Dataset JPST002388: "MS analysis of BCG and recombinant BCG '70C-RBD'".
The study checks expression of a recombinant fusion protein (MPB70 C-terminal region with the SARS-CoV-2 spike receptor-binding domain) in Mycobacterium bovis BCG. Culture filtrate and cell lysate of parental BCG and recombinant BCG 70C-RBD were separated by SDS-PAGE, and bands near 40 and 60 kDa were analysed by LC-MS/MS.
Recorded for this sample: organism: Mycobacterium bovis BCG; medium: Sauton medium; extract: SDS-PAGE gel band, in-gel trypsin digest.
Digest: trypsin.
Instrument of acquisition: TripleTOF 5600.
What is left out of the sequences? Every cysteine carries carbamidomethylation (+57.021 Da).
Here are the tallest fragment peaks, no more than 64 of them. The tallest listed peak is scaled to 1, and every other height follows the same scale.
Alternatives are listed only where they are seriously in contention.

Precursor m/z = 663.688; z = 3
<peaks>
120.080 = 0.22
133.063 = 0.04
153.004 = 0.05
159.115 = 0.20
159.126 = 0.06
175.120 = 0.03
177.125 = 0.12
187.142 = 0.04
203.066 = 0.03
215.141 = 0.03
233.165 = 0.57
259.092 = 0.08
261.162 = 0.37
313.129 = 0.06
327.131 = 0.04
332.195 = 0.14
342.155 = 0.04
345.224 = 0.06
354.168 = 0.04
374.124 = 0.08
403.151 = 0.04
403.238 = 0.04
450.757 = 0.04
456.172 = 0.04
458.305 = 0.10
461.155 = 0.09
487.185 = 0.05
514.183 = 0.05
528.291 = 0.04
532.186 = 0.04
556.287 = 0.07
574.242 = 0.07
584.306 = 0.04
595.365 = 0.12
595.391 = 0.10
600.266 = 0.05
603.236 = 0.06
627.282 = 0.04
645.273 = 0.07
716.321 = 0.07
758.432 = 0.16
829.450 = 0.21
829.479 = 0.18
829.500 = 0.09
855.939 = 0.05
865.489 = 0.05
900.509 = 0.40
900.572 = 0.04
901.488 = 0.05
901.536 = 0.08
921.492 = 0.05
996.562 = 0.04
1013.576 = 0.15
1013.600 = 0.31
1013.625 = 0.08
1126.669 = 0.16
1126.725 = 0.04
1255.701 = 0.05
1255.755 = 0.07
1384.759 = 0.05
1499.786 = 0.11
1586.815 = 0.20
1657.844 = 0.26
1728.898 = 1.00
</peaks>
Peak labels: y1 at 175.120, y3 at 345.224, y4 at 458.305, y5 at 595.365, y6 at 758.432, y7 at 829.479, y8 at 900.509, y8++ at 450.757, y9 at 1013.600, y10 at 1126.669, y11 at 1255.701, y12 at 1384.759, y13 at 1499.786, y14 at 1586.815, y15 at 1657.844, y16 at 1728.898, y17++ at 921.492, b2 at 261.162, b3 at 332.195, b4 at 403.238, y9-NH3 at 996.562, y16-H2O++ at 855.939, b7-H2O at 716.321, a2 at 233.165, internal-SD at 203.066, internal-EE at 259.092, internal-SDEE at 461.155, imm. F at 120.080
Peptide call: FLAASDEEILAAYHLVAR
Estimated confidence: confident, 99%
Matched intensity: 67%; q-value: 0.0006; Residues whose order the peaks leave open: V16-A17